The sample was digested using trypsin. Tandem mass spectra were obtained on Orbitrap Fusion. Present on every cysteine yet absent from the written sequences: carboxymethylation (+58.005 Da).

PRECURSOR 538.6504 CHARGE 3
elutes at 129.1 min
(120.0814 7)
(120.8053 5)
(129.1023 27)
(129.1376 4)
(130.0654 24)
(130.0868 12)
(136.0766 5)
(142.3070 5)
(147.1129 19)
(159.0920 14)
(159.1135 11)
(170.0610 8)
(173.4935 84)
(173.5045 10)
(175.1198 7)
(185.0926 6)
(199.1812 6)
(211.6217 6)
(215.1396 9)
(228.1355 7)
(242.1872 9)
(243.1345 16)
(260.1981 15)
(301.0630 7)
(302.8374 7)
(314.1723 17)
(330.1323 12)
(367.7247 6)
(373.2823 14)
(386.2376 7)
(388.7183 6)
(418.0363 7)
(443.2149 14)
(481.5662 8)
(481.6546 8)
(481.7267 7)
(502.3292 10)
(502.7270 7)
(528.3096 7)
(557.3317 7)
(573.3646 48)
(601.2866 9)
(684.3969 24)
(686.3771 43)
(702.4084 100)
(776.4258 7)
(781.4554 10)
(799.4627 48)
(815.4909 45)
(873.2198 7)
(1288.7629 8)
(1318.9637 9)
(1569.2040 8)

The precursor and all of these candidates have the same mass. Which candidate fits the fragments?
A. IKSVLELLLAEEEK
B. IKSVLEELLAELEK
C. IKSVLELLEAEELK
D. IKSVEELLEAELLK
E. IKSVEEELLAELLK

IKSVEELLEAELLK, candidate D. Match counts for b and y ions: 2 for A, 5 for B, 3 for C, 11 for D and 8 for E.

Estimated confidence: confident, 99%
Peaks accounted for: 147.11: y1, 260.20: y2, 373.28: y3, 502.33: y4, 573.36: y5, 702.41: y6, 815.49: y7, 242.19: b2, 557.33: b5, 686.38: b6, 799.46: b7, 129.10: y1-H2O, 130.09: y1-NH3, 684.40: y6-H2O, 781.46: b7-H2O, 215.14: internal EL-CO, 243.13: internal EL, 314.17: internal LEA, 330.13: internal EAE, 443.21: internal LEAE